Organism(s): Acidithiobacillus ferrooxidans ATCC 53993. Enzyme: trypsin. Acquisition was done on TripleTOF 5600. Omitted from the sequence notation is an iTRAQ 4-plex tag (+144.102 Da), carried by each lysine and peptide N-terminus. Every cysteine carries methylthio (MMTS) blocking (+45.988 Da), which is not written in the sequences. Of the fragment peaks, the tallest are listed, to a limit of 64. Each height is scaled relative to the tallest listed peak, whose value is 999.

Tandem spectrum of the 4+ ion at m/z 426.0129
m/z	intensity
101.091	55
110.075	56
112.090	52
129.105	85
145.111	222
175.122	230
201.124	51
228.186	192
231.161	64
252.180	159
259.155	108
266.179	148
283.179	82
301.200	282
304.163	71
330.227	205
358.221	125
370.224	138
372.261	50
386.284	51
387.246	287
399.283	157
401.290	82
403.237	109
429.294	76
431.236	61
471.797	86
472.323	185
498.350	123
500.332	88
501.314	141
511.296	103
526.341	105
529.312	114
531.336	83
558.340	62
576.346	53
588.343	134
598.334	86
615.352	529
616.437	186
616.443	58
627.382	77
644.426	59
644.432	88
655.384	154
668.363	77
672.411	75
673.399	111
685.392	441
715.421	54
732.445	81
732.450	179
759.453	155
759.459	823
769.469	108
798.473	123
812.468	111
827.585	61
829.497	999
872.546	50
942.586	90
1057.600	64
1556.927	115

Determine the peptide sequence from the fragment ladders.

The precursor, m/z 426.0129 with charge state 4+, has neutral mass 1700.022 Da.

Series: y; read from: C-terminus; start: water plus a proton (19.018):
y1 175.122: +156.104 = R
y2 304.163: +129.041 = E
y3 403.237: +99.074 = V
y5 732.450: +329.213 = a gap, perhaps G + K(+144.10)
y6 829.497: +97.047 = P
y7 942.586: +113.089 = L/I
y8 1057.600: +115.014 = D
MH+ - last y ion: 643.43 = residues left unassigned

Beginning at a proton (1.007), read the b ions from the N-terminus:
b1 259.155: +258.148 = N with the terminal +144.10
b3 644.432: +385.277 = a gap, perhaps K(+144.10) + L/I
b4 759.459: +115.027 = D
b5 872.546: +113.087 = L/I

These steps get as far as N(385.277 Da)DLP(329.213 Da)VER, leaving the gaps open. Any L could be I.

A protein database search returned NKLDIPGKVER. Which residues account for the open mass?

K[iTRAQ4plex]L accounts for the 385.277 gap (calc. 385.281).
GK[iTRAQ4plex] accounts for the 329.213 gap (calc. 329.218).
Total: 1700.031 Da calculated, 1700.022 Da from the precursor.

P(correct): 99%
Explained peaks: 145.111 [cleaved tag], 175.122 [y_1], 231.161 [a_1], 259.155 [b_1], 266.179 [b_2++], 304.163 [y_2], 358.221 [y_5-NH3++], 403.237 [y_3], 429.294 [internal-GKV], 471.797 [y_7++], 501.314 [internal-KLD], 529.312 [y_8++], 558.340 [internal-GKVE], 616.437 [a_3], 644.432 [b_3], 715.421 [y_5-NH3], 732.450 [y_5], 759.459 [b_4], 812.468 [y_6-NH3], 829.497 [y_6], 872.546 [b_5], 942.586 [y_7], 1057.600 [y_8]